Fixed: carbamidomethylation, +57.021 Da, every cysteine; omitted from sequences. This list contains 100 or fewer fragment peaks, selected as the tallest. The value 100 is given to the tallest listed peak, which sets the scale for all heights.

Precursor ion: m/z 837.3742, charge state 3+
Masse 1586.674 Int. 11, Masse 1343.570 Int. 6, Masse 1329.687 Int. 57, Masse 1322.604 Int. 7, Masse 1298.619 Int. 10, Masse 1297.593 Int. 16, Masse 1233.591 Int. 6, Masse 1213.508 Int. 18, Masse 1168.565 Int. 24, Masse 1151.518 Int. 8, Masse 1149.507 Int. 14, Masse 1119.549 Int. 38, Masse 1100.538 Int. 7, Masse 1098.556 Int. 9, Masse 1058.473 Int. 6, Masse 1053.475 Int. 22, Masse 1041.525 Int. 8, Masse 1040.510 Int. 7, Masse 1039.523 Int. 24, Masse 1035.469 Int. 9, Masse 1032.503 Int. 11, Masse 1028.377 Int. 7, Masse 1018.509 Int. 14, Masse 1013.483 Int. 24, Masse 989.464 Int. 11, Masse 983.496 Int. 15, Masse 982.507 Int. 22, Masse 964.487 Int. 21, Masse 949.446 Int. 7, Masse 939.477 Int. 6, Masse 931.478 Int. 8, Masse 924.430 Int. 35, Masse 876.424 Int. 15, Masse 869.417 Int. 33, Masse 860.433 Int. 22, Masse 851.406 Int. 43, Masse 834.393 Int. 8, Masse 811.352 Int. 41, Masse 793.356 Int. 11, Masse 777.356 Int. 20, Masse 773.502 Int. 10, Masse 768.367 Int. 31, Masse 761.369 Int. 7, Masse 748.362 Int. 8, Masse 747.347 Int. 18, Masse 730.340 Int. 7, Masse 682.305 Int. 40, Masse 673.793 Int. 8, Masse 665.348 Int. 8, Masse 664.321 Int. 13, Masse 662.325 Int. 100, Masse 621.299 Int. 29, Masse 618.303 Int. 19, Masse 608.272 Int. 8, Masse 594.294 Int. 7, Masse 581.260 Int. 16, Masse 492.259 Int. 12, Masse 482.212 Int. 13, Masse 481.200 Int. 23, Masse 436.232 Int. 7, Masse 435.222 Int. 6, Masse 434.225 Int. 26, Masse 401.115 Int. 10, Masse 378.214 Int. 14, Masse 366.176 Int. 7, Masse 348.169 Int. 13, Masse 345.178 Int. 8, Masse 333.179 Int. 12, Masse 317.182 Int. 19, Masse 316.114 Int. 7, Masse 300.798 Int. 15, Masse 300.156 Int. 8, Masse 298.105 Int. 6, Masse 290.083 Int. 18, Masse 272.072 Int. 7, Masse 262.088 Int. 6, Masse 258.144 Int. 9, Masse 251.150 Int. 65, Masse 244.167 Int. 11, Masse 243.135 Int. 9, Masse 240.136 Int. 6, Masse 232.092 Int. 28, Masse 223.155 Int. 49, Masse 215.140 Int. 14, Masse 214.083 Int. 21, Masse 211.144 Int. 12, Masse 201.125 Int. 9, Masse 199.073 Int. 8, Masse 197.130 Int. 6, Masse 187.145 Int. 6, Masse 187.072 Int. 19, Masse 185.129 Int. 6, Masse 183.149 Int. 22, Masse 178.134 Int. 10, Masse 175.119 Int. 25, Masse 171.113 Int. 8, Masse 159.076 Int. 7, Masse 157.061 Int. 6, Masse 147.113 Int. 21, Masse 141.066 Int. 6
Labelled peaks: 147.113 (y1 +K), 333.179 (y3 +GE), 434.225 (y4 +T), 581.260 (y5 +M(+15.99)), 682.305 (y6 +T), 811.352 (y7 +E), 924.430 (y8 +L), 1053.475 (y9 +E), 1213.508 (y10 +C), 378.214 (b3 +(+27.99)-VIH), 492.259 (b4 +N), 621.299 (b5 +E), 768.367 (b6 +F), 869.417 (b7 +T), 982.507 (b8 +L), 1039.523 (b9 +G), 1168.565 (b10 +E), 1297.593 (b11 +E), 1586.674 (b13 +CE), 258.144 (y2-H2O), 747.347 (y7-CH4SO), 860.433 (y8-CH4SO), 1035.469 (y9-H2O), 1149.507 (y10-CH4SO), 851.406 (b7-H2O), 964.487 (b8-H2O), 298.105 (internal-GEE-H2O), 300.156 (internal-LGE), 316.114 (internal-GEE)
Likeliest peptide: (+27.99)-VIHNEFTLGEECELETM(+15.99)TGEK
Match confidence: 65%
Alternatives: other, probability 35%
Measured neutral mass: 2509.101 Da

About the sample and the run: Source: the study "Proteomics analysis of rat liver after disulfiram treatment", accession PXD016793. The sample is from Rattus norvegicus. Recorded for this sample: strain: Sprague-Dawley; material: liver; treatment: disulfiram; dose: 100 mg/kg body weight; medium: standard diet; time: 12 weeks. The peptides result from digestion with trypsin. The instrument was Q Exactive, and the fragmentation method was HCD.